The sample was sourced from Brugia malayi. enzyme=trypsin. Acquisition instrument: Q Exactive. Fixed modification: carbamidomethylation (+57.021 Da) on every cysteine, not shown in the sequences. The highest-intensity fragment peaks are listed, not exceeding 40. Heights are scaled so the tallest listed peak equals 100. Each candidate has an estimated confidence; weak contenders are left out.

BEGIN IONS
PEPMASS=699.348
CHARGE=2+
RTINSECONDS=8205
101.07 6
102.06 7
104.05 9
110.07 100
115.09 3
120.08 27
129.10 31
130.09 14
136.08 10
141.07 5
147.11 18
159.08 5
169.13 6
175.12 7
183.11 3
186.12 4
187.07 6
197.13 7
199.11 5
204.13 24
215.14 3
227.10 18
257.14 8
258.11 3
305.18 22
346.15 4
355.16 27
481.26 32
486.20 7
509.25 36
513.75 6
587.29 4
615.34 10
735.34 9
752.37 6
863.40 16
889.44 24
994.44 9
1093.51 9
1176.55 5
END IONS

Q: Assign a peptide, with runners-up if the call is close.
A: (pyro)-QLFHPEQMVTGK
Match probability: 99%
Lower-ranked matches: none found

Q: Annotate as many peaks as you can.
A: [(110.07, "Imm-H"), (509.25, "b4"), (481.26, "a4"), (129.10, "y1-H2O"), (120.08, "Imm-F"), (355.16, "b3-NH3"), (204.13, "y2"), (889.44, "y8"), (305.18, "y3"), (227.10, "int(PE)"), (147.11, "y1"), (863.40, "b7"), (130.09, "y1-NH3"), (104.05, "Imm-M"), (1093.51, "b9"), (994.44, "b8"), (735.34, "b6"), (102.06, "Imm-E"), (486.20, "int(PEQM)"), (197.13, "a2"), (513.75, "y9^2+"), (101.07, "Imm-Q"), (141.07, "int(TG-H2O)"), (199.11, "int(PE-CO)"), (159.08, "int(TG)"), (1176.55, "b10-H2O"), (186.12, "y2-H2O"), (587.29, "y10^2+"), (258.11, "int(EQ)")]

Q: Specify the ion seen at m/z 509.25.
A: What appears at m/z 509.25 is b4, namely the first 4 residues (QLFH), charge 1+.

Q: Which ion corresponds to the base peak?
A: The annotation at m/z 110.07 is Imm-H, which stands for the immonium ion of histidine.

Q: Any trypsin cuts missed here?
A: The peptide contains none.